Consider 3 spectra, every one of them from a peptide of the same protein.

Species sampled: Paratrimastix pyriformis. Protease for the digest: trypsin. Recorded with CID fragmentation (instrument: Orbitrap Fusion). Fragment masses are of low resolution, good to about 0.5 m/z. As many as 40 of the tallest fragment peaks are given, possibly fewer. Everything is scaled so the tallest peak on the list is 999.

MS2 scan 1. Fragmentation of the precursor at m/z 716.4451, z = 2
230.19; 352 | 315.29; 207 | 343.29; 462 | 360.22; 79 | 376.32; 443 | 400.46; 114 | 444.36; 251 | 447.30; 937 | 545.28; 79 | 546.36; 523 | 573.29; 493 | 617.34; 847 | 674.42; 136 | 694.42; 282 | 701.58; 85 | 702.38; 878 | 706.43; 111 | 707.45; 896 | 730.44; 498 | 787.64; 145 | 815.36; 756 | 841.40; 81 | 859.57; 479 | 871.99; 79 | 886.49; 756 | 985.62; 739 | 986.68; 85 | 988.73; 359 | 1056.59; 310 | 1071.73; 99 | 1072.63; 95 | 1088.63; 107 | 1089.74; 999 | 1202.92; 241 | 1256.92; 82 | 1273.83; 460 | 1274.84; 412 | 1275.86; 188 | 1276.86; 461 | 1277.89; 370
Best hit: [+229.1629]-LTEEIAVAK[+229.1629]
Confidence: 99%
Ions assigned: {"y8": 1089.74, "y2": 447.30, "precursor-H2O^2": 707.45, "b4": 702.38, "y4": 617.34, "b5": 815.36, "b6": 886.49, "b7": 985.62, "y3": 546.36, "y5": 730.44, "b3": 573.29, "y6": 859.57, "b1": 343.29, "y1": 376.32, "y7": 988.73, "b8": 1056.59, "b2": 444.36, "a1": 315.29, "a4": 674.42, "b7 13C": 986.68}

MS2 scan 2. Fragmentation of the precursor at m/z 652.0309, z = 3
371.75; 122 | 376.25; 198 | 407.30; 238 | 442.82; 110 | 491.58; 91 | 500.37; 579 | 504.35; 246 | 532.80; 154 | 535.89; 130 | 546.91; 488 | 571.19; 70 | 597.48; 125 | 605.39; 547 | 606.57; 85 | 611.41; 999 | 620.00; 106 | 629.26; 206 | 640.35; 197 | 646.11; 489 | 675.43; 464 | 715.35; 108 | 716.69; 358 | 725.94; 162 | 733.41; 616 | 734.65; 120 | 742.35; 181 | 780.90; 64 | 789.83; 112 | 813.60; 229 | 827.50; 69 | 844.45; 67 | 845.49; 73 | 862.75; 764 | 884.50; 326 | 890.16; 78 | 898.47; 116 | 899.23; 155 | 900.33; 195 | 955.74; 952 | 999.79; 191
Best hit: [+229.1629]-AQAELAAAHEQTQK[+229.1629]
Confidence: 99%
Ions assigned: {"b10^2": 611.41, "b8": 955.74, "y5": 862.75, "y4": 733.41, "b3": 500.37, "y3": 605.39, "precursor-H2O^3": 646.11, "b9^2": 546.91, "b11^2": 675.43, "b7": 884.50, "y2": 504.35, "b6": 813.60, "b4": 629.26, "y1": 376.25, "y6": 999.79, "b5": 742.35, "b12^2": 725.94, "y7^2": 535.89, "b13^2": 789.83, "b7^2 or y10^3": 442.82, "y4-H2O": 715.35, "y3 13C": 606.57, "y5-NH3": 845.49, "y8^2": 571.19, "y13^2": 827.50, "y5-H2O": 844.45, "b13-H2O^2": 780.90}

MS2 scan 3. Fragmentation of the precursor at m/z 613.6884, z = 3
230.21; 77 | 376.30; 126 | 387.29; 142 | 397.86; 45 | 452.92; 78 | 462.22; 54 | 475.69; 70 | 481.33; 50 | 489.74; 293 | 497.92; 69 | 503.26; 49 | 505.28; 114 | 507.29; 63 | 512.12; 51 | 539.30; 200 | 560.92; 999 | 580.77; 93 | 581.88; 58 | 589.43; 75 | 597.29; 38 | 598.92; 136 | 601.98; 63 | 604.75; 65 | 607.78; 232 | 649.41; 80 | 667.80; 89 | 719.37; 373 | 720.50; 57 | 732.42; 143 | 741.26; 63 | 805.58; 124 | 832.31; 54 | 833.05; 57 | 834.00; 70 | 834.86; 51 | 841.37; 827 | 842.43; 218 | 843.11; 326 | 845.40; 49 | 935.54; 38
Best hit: [+229.1629]-GK[+229.1629]EMTDTLEK[+229.1629]
Confidence: 99%
Ions assigned: {"b6^2": 560.92, "y4": 719.37, "precursor-H2O^3": 607.78, "b9^2": 732.42, "b3^2": 387.29, "y1": 376.30, "y2": 505.28, "b8^2": 667.80, "b4^2": 452.92, "y4 13C": 720.50, "b5^2": 503.26, "y6": 935.54}

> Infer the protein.
Uncharacterized protein (PAPYR_6897, A0ABQ8UGV2).